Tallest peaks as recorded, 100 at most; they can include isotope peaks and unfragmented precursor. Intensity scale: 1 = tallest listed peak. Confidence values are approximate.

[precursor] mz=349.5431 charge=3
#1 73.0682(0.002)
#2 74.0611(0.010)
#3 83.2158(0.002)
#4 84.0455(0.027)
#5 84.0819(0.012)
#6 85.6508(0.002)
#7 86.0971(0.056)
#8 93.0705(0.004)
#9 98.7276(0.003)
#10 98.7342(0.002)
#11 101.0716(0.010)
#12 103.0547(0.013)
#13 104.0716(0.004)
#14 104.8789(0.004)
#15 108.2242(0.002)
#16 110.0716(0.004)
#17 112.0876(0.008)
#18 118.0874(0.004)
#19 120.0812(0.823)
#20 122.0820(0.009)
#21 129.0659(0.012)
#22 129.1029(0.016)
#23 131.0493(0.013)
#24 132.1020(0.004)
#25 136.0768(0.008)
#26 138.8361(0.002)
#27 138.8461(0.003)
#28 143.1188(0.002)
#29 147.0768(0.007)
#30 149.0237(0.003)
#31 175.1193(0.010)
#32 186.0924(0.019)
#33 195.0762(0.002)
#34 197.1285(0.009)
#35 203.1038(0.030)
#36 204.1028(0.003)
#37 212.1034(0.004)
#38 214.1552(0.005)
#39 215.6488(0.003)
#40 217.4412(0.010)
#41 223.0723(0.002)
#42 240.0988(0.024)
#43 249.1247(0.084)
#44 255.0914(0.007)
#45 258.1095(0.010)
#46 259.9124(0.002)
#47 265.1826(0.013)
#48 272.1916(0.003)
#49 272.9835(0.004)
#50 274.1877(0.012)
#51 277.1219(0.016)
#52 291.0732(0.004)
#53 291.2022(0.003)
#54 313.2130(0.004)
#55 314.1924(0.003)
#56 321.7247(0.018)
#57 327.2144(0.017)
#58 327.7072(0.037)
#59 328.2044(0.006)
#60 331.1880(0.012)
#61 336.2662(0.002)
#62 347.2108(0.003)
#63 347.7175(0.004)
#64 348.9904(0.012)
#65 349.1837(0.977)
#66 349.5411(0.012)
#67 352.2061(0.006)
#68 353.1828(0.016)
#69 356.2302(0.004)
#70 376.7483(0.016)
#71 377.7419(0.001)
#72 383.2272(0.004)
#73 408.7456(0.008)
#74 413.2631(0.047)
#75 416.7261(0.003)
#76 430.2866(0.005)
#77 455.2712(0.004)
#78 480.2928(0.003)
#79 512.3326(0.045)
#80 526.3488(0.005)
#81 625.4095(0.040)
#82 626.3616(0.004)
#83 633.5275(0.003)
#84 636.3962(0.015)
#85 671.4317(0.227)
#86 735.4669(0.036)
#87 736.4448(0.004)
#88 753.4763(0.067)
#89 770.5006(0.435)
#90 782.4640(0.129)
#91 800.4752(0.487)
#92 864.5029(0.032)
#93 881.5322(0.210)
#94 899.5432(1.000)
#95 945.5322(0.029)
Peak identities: y1 +V (118.0874), y2 +R (274.1877), y3 +R (430.2866), y3^2+ (215.6488), y4^2+ +V (265.1826), y5^2+ +L (321.7247), y6 +Q (770.5006), y7 +E (899.5432), b2 +FE (277.1219), y3-17 (413.2631), y4-17 (512.3326), y5-17 (625.4095), y5-17^2+ (313.2130), y6-17 (753.4763), y7-18 (881.5322), a2 (249.1247), prec^3+ (349.5411), int. EQ-18 (240.0988), int. EQ (258.1095), imm E-18 (84.0455), imm L/I (86.0971), imm Q (101.0716), imm R-17 (112.0876), imm F (120.0812)
Proposed peptide: FEQLVRRV
Estimated confidence: near certain
Chemical formula: C47H79N15O12
Bond coverage: 7 of 7
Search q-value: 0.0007
Protein match: Rac GTPase-activating protein 1 (RACGAP1, Q9H0H5)
Organism: Homo sapiens
Residues the ladder does not order: none

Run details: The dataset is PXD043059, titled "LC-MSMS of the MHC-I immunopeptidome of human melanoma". Species sampled: Homo sapiens. The sample: extract: MHC class I immunoprecipitated peptides. The spectra come from peptides that were not subjected to protease digestion. The instrument was orbitrap.